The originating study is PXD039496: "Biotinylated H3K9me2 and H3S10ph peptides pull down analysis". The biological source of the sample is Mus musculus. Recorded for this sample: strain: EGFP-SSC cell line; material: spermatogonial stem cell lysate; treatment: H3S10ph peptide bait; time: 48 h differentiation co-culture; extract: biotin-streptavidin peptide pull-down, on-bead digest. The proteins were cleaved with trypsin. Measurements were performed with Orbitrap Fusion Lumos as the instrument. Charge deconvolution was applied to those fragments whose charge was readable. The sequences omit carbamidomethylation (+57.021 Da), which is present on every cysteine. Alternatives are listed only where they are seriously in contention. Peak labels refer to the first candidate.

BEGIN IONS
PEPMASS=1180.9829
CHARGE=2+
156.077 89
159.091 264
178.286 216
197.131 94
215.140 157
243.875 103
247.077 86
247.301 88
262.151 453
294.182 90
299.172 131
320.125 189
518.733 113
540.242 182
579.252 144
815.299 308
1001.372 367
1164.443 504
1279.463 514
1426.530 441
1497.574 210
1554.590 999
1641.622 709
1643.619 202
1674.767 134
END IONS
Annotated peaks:
* 262.151 = y2 +SR
* 540.242 = y4 +YD
* 815.299 = y6 +CD
* 1001.372 = y7 +W
* 1164.443 = y8 +Y
* 1279.463 = y9 +D
* 1426.530 = y10 +F
* 1497.574 = y11 +A
* 1554.590 = y12 +G
* 1641.622 = y13 +S
* 215.140 = b2 +IT
* 197.131 = b2-H2O
* 320.125 = int. FDG
* 159.091 = immonium W
First choice: ITFDGWSGAFDYWCDYDSR (confident)
Modifications: only the fixed ones; Monoisotopic mass: 2359.9480 Da; Mass error: +1.4 ppm; Intensity explained: 79%; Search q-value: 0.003; Protein match: Scm polycomb group protein like 2 (Scml2, B1AVB3); Protein positions: 181-199; Observed mass: 2359.951 Da; Termini: one end was not made by the enzyme